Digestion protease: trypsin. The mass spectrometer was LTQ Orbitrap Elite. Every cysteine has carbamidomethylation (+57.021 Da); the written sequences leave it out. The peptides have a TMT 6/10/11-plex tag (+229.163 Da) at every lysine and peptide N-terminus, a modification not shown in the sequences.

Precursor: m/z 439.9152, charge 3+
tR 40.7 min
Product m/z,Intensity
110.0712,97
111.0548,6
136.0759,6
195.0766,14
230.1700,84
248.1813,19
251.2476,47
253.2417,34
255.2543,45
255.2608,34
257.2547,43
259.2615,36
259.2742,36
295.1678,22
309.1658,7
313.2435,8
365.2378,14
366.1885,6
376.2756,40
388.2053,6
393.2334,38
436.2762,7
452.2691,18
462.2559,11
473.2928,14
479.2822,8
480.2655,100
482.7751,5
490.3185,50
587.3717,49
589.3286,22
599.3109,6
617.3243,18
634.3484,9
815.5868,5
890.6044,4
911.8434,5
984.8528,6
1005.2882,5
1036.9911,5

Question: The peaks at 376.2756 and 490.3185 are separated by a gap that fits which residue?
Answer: The two peaks differ by 114.0429; this matches asparagine (N), residue mass 114.0429.

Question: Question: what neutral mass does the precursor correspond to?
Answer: Multiplying (m/z − 1.00728) by 3 gives a neutral mass of 1316.724 Da.

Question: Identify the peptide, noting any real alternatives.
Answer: YSHNPNK (prob. 99%)

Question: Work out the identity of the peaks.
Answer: 110.0712 = imm. H; 136.0759 = imm. Y; 230.1700 = cleaved tag; 309.1658 = b3^2+; 365.2378 = a1; 366.1885 = b4^2+; 376.2756 = y1; 393.2334 = b1; 452.2691 = a2; 462.2559 = b2-18; 473.2928 = y2-17; 480.2655 = b2; 490.3185 = y2; 587.3717 = y3; 589.3286 = a3; 599.3109 = b3-18; 617.3243 = b3